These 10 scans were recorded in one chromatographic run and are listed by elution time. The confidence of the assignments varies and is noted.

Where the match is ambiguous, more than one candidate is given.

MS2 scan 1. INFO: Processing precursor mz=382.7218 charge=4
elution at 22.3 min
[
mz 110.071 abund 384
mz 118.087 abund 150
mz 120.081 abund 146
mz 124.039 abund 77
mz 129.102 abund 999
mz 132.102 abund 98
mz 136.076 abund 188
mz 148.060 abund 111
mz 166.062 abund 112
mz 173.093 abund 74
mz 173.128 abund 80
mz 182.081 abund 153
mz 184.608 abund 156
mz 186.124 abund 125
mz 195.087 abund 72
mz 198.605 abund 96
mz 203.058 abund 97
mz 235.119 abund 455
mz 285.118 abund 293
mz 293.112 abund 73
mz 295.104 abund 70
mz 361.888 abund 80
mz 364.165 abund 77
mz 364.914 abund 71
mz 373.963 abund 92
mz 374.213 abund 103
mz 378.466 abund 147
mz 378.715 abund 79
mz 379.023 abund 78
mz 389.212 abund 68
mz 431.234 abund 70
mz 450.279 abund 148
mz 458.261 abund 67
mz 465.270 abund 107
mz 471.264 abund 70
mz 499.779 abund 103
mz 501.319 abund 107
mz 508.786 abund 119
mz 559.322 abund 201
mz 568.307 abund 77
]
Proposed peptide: KFHGTVKAENGKLV
How sure: possible, 60%
Lower-ranked matches: anything else (possible, 40%)
Observed mass: 1526.858 Da
Peak annotations: 110.071 -> Imm-H | 118.087 -> y1 | 378.466 -> precursor-17^4 | 120.081 -> Imm-F | 499.779 -> b9^2 | 198.605 -> b3-17^2 | 378.715 -> precursor-17^4+i

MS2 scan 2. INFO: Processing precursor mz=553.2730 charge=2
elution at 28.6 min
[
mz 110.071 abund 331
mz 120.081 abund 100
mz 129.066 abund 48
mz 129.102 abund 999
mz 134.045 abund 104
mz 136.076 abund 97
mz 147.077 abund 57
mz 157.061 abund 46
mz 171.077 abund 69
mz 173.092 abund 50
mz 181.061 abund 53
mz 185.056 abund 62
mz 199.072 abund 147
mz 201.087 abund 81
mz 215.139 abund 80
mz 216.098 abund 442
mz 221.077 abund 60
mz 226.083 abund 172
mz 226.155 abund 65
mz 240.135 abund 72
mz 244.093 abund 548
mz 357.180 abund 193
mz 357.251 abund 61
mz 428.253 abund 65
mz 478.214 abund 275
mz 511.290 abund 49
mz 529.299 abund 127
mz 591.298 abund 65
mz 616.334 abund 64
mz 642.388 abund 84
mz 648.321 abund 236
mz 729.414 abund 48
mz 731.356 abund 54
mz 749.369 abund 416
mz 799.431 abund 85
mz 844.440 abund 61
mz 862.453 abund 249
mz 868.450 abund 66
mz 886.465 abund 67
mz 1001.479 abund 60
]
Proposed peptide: NELTGIKESD
How sure: confident, 99%
Lower-ranked matches: none
Share of listed intensity explained: 51% | Observed mass: 1104.531 Da | Order not shown by the fragments: N1-E2, K7-E8
Peak annotations: 244.093 -> b2 | 216.098 -> a2 | 749.369 -> y7 | 478.214 -> y4 | 862.453 -> y8 | 648.321 -> y6 | 357.180 -> b3 | 226.083 -> b2-18 | 134.045 -> y1 | 215.139 -> int(LT) | 868.450 -> b8-17 | 591.298 -> y5 | 428.253 -> int(GIKE) | 844.440 -> y8-18 | 221.077 -> y2 | 731.356 -> y7-18

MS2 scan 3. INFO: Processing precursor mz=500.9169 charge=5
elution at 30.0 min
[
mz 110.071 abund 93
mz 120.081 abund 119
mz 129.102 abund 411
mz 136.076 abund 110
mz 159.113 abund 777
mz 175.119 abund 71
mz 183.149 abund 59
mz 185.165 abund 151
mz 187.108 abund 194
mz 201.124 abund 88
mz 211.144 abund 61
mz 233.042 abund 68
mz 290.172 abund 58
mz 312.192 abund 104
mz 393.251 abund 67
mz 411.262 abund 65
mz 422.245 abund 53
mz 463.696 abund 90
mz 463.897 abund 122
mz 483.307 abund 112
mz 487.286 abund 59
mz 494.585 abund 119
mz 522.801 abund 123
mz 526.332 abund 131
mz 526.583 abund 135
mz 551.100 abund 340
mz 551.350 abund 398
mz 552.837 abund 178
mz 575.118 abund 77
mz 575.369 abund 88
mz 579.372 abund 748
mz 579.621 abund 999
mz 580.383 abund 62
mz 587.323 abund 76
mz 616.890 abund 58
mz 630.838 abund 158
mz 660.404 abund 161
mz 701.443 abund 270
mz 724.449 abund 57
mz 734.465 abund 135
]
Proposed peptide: SVIVKSRGIIKSKGYILQAKRR
How sure: probable, 90%
Lower-ranked matches: none
Share of listed intensity explained: 32% | Observed mass: 2499.548 Da | Order not shown by the fragments: S1-V2, K5-I10, G14-R21
Peak annotations: 159.113 -> a2 | 701.443 -> y18^3 | 187.108 -> b2 | 552.837 -> y9^2 | 660.404 -> y11^2 | 734.465 -> y19^3 | 463.897 -> y20^5+i | 483.307 -> y12^3 | 136.076 -> Imm-Y | 463.696 -> y20^5 | 175.119 -> y1 | 616.890 -> y10^2 | 724.449 -> y12^2

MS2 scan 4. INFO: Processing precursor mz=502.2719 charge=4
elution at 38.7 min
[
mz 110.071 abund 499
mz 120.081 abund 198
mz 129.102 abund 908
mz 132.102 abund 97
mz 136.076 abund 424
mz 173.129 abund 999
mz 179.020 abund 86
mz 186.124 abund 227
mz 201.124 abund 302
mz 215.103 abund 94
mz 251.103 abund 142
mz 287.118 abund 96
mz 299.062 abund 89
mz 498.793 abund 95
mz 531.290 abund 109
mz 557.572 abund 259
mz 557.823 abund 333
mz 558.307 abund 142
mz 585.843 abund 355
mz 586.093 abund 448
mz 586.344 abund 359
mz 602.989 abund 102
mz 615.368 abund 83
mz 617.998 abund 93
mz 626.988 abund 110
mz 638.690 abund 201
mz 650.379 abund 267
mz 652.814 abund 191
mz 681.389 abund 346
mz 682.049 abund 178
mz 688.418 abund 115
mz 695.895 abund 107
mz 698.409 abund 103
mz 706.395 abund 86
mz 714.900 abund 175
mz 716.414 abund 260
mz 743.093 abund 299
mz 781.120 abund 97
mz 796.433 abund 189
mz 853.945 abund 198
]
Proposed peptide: SLVDYENANKALDKARAK
How sure: probable, 90%
Lower-ranked matches: none
Share of listed intensity explained: 38% | Observed mass: 2005.058 Da | Order not shown by the fragments: S1-L2, N7-K18
Peak annotations: 173.129 -> a2 | 129.102 -> y1-18 | 136.076 -> Imm-Y | 201.124 -> b2 | 650.379 -> y12^2 | 853.945 -> y15^2 | 796.433 -> y14^2 | 714.900 -> y13^2 | 531.290 -> y14^3

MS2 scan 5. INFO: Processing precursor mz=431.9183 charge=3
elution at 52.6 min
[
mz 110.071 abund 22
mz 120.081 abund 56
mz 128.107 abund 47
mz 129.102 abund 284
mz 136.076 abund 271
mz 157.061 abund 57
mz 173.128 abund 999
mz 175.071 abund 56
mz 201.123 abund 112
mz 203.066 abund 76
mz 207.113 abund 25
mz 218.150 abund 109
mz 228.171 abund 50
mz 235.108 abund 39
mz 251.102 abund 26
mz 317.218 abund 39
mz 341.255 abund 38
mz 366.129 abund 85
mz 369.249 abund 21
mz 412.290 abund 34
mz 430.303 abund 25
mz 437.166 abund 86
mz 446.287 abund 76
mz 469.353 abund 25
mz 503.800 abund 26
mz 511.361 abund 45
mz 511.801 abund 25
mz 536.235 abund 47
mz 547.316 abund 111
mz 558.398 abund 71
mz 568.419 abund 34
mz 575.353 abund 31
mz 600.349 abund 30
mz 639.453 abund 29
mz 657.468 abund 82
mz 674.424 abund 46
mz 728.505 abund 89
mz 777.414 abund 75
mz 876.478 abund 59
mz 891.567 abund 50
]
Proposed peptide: SISDYAVKIVKA
How sure: confident, 99%
Lower-ranked matches: none
Share of listed intensity explained: 73% | Observed mass: 1292.733 Da | Order not shown by the fragments: S1-I2, K11-A12
Peak annotations: 173.128 -> a2 | 136.076 -> Imm-Y | 201.123 -> b2 | 547.316 -> y10^2 | 218.150 -> y2 | 728.505 -> y7 | 437.166 -> int(SDYA) | 366.129 -> int(SDY) | 657.468 -> y6 | 203.066 -> int(SD) | 446.287 -> y8^2 | 558.398 -> y5 | 175.071 -> int(SD-28) | 891.567 -> y8 | 228.171 -> int(VK) | 235.108 -> int(YA) | 317.218 -> y3 | 341.255 -> int(VKI) | 412.290 -> y4-18 | 503.800 -> y9^2 | 207.113 -> int(YA-28) | 469.353 -> int(KIVK) | 430.303 -> y4

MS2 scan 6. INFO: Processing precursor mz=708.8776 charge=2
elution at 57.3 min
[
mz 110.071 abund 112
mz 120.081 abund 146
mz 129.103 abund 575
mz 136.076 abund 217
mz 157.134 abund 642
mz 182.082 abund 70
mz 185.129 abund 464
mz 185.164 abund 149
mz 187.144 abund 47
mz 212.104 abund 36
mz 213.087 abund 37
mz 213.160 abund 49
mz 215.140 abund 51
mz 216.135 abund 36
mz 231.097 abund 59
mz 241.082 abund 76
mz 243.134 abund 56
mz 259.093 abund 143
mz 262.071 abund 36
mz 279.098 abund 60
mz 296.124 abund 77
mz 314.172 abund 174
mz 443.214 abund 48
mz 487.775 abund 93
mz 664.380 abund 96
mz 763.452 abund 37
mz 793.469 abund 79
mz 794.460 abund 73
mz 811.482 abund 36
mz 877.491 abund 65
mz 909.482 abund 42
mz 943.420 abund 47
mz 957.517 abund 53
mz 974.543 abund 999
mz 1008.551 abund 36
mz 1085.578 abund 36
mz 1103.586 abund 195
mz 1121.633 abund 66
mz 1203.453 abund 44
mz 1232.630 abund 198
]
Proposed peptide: ALEEPNVRVLNY
How sure: confident, 99%
Lower-ranked matches: none
Share of listed intensity explained: 77% | Observed mass: 1415.741 Da | Order not shown by the fragments: A1-L2
Peak annotations: 974.543 -> y8 | 157.134 -> a2 | 185.129 -> b2 | 136.076 -> Imm-Y | 1232.630 -> y10 | 1103.586 -> y9 | 314.172 -> b3 | 185.164 -> int(VL-28) | 259.093 -> int(EE) | 664.380 -> y5 | 487.775 -> y8^2 | 296.124 -> y2 | 241.082 -> int(EE-18) | 182.082 -> y1 | 1121.633 -> b10 | 877.491 -> y7 | 279.098 -> y2-17 | 231.097 -> int(EE-28) | 243.134 -> int(LE) | 957.517 -> y8-17 | 215.140 -> int(LE-28) | 213.160 -> int(VL) | 443.214 -> b4 | 909.482 -> b8 | 763.452 -> y6 | 1085.578 -> y9-18 | 1008.551 -> b9 | 212.104 -> int(PN)

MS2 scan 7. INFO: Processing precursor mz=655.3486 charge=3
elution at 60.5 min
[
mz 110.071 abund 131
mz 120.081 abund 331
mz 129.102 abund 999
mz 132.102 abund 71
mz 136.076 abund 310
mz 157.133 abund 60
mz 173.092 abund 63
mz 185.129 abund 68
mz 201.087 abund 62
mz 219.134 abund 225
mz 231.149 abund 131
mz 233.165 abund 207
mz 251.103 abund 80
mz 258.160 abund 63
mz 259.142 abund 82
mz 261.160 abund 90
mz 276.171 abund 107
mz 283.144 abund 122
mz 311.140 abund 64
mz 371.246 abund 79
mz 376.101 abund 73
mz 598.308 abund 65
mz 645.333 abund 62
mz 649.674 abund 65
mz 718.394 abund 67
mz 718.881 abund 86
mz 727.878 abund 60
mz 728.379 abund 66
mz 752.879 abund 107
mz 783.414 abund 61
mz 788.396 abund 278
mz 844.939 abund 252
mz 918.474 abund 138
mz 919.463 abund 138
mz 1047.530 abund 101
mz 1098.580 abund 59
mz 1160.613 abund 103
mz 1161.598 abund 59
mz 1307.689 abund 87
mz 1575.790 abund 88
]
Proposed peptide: KFIASTGMDRSLKFYSL
How sure: confident, 99%
Lower-ranked matches: none
Share of listed intensity explained: 59% | Observed mass: 1963.024 Da | Order not shown by the fragments: S5-L12, F14-Y15
Peak annotations: 120.081 -> Imm-F | 136.076 -> Imm-Y | 788.396 -> y14^2 | 844.939 -> y15^2 | 219.134 -> y2 | 233.165 -> int(FI-28) | 918.474 -> y16^2 | 283.144 -> int(FY-28) | 276.171 -> b2 | 752.879 -> y13^2 | 261.160 -> int(FI) | 1575.790 -> y14 | 1307.689 -> b12 | 259.142 -> b2-17 | 251.103 -> int(YS) | 371.246 -> b3-18 | 132.102 -> y1 | 185.129 -> int(IA) | 718.394 -> b13^2 | 649.674 -> precursor-17^3 | 311.140 -> int(FY) | 258.160 -> b2-18 | 645.333 -> b12-18^2 | 783.414 -> b14-17^2 | 157.133 -> int(IA-28)

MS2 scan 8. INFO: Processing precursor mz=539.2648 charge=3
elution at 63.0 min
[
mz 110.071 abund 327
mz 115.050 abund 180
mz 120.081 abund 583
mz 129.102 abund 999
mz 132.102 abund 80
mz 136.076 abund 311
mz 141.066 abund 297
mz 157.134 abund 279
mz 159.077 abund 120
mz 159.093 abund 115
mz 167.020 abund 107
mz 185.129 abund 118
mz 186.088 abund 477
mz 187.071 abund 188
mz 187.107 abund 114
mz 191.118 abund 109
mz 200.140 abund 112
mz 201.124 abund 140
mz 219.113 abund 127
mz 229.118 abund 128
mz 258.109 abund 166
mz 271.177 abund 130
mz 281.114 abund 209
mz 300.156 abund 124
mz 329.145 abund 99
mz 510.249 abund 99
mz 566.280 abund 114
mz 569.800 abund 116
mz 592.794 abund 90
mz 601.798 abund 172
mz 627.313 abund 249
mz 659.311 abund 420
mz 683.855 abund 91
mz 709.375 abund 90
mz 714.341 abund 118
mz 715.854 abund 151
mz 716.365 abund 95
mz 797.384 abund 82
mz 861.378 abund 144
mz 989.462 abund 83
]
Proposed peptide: GGALDAAAKM[Oxidation]FSKAFD
How sure: confident, 99%
Lower-ranked matches: none
Share of listed intensity explained: 48% | Observed mass: 1614.773 Da | Order not shown by the fragments: F11-A14, F15-D16
Peak annotations: 120.081 -> Imm-F | 186.088 -> b3 | 659.311 -> y12^2 | 627.313 -> b8 | 281.114 -> y2 | 115.050 -> b2 | 601.798 -> y11^2 | 258.109 -> int(DAA) | 715.854 -> y13^2 | 861.378 -> y7 | 271.177 -> int(AAK) | 300.156 -> int(ALD) | 714.341 -> y6 | 569.800 -> y11-64^2 | 566.280 -> y10^2 | 329.145 -> int(DAAA) | 683.855 -> y13-64^2 | 592.794 -> y11-18^2 | 797.384 -> y7-64

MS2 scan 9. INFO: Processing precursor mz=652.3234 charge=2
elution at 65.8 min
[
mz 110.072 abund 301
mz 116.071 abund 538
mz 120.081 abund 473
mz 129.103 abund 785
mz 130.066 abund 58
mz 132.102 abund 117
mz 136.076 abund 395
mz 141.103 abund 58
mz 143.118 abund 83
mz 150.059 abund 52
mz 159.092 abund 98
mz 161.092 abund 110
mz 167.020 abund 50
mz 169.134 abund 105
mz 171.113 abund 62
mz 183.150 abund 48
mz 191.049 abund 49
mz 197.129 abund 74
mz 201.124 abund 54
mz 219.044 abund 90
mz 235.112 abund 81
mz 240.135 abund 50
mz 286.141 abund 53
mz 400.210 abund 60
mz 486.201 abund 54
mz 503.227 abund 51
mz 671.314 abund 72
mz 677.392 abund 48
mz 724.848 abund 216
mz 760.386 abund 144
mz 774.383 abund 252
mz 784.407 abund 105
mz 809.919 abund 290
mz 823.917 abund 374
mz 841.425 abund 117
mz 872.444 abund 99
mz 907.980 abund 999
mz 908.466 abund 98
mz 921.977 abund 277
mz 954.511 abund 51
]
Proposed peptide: KEMNPALGIDCL
How sure: probable, 90%
Lower-ranked matches: none
Share of listed intensity explained: 10% | Observed mass: 1302.632 Da | Order not shown by the fragments: K1-N4, P5-A6
Peak annotations: 132.102 -> y1 | 841.425 -> b8 | 784.407 -> b7 | 235.112 -> y2 | 671.314 -> b6 | 486.201 -> b4-17 | 954.511 -> b9 | 503.227 -> b4 | 240.135 -> b2-18

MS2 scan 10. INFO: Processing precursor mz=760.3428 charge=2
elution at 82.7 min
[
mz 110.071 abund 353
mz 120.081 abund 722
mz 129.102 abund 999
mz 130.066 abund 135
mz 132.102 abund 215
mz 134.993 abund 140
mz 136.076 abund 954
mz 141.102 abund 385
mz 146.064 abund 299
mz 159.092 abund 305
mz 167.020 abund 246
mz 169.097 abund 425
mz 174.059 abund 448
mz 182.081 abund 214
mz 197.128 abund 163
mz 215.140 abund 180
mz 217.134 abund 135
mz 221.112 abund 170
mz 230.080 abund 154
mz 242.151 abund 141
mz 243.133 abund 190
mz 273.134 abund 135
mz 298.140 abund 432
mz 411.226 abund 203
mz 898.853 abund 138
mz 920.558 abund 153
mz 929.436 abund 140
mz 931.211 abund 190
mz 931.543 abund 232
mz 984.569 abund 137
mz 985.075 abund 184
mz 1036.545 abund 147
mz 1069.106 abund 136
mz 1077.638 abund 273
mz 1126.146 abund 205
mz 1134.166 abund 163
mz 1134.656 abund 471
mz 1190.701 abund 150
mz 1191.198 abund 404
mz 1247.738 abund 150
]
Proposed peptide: NDPFIDLNYM[Oxidation]VY
How sure: probable, 90%
Lower-ranked matches: none
Share of listed intensity explained: 20% | Observed mass: 1518.671 Da | Order not shown by the fragments: N1-D2, P3-N8, Y9-V11
Peak annotations: 136.076 -> Imm-Y | 120.081 -> Imm-F | 182.081 -> y1 | 230.080 -> b2 | 929.436 -> b8

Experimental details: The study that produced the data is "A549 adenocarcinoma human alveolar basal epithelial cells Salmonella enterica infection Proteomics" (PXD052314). The study's record names Escherichia coli and Homo sapiens. Sample details: strain: A549; material: cells. The experiment did not involve protease digestion of the sample. Instrument: Orbitrap Exploris 480, HCD.